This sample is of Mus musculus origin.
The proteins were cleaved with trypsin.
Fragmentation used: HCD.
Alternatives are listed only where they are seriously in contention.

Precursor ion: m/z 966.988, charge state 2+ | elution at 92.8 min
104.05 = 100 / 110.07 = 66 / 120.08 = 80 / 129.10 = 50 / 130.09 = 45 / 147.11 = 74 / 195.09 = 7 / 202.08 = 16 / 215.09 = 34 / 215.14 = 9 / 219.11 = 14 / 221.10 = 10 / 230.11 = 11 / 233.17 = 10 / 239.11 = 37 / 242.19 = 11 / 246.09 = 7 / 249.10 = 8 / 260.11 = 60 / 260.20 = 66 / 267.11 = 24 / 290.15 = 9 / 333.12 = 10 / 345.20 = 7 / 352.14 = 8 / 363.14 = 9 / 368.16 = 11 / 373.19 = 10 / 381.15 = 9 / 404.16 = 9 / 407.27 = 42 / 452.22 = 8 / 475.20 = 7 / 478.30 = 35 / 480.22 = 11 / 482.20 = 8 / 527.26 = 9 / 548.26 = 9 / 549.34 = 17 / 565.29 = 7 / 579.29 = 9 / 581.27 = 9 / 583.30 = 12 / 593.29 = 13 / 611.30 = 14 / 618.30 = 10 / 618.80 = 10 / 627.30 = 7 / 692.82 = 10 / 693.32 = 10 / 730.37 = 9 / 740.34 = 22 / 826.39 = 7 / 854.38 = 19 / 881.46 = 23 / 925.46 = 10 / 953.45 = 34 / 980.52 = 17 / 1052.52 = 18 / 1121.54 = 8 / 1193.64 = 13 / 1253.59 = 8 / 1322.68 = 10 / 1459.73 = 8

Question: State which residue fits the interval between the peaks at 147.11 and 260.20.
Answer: Peak-to-peak difference 113.09; matches leucine or isoleucine (L/I), residue mass 113.08.

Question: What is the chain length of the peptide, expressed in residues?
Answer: 18 residues.

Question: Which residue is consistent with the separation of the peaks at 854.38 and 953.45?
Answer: With a residue mass of 99.07, valine (V) matches the gap of 99.07.

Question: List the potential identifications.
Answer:
1. GAMLTHENVVSNMAAFLK (very strong)

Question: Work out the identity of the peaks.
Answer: 147.11 y1 | 260.20 y2 | 407.27 y3 | 478.30 y4 | 549.34 y5 | 881.46 y8 | 980.52 y9 | 1193.64 y11 | 1322.68 y12 | 1459.73 y13 | 730.37 y13++ | 260.11 b3 | 373.19 b4 | 611.30 b6 | 740.34 b7 | 854.38 b8 | 953.45 b9 | 1052.52 b10 | 1253.59 b12 | 627.30 b12++ | 692.82 b13++ | 129.10 y1-H2O | 130.09 y1-NH3 | 242.19 y2-H2O | 593.29 b6-H2O | 1121.54 b11-H2O | 618.30 b12-H2O++ | 345.20 a4 | 583.30 a6 | 826.39 a8 | 925.46 a9 | 202.08 internal SN | 215.14 internal LT | 219.11 internal AF | 221.10 internal TH-H2O | 239.11 internal TH | 246.09 internal NM | 249.10 internal HE-H2O | 267.11 internal HE | 290.15 internal AAF | 333.12 internal SNM | 363.14 internal HEN-H2O | 368.16 internal THE | 381.15 internal HEN | 404.16 internal SNMA | 480.22 internal HENV | 482.20 internal THEN | 104.05 imm. M | 110.07 imm. H | 120.08 imm. F | 618.80 b12-H2O++ 13C | 693.32 b13++ 13C

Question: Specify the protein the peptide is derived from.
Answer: Long-chain-fatty-acid--CoA ligase 5 (Acsl5, Q8JZR0), residues 270 to 287.

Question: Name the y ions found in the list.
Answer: y1, y2, y3, y4, y5, y8, y9, y11, y12 and y13.

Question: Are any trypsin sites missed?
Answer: Missed cleavages: none.

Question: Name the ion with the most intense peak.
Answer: m/z 104.05 represents imm. M, namely the immonium ion of methionine.